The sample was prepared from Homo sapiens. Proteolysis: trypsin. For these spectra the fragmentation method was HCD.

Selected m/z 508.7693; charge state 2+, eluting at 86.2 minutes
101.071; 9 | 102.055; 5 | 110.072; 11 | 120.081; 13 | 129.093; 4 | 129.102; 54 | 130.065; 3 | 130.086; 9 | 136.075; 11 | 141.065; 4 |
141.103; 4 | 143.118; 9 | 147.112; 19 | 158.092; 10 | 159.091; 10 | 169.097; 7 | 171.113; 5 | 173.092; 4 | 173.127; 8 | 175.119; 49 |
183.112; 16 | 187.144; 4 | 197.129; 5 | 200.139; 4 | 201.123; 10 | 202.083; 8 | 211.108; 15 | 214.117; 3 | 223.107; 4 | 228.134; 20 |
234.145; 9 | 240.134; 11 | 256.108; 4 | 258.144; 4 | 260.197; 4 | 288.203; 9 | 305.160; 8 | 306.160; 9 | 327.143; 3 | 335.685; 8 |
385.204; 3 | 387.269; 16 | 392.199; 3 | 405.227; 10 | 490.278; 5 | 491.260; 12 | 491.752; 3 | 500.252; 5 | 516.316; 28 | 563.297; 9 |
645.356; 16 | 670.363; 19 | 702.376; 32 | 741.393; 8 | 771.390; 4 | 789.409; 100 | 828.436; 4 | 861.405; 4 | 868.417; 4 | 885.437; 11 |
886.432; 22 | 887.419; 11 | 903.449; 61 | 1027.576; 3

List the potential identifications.
1) INSGEEVLR 0.99

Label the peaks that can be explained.
175.119 -> y_1, 288.203 -> y_2, 387.269 -> y_3, 516.316 -> y_4, 645.356 -> y_5, 702.376 -> y_6, 789.409 -> y_7, 903.449 -> y_8, 228.134 -> b_2, 158.092 -> y_1-NH3, 771.390 -> y_7-H2O, 885.437 -> y_8-H2O, 886.432 -> y_8-NH3, 211.108 -> b_2-NH3, 200.139 -> a_2, 500.252 -> parent-NH3++, 202.083 -> int(NS), 102.055 -> E immonium

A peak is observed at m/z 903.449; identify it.
The peak at m/z 903.449 is assigned to y_8, which represents the last 8 residues (NSGEEVLR), charge 1+.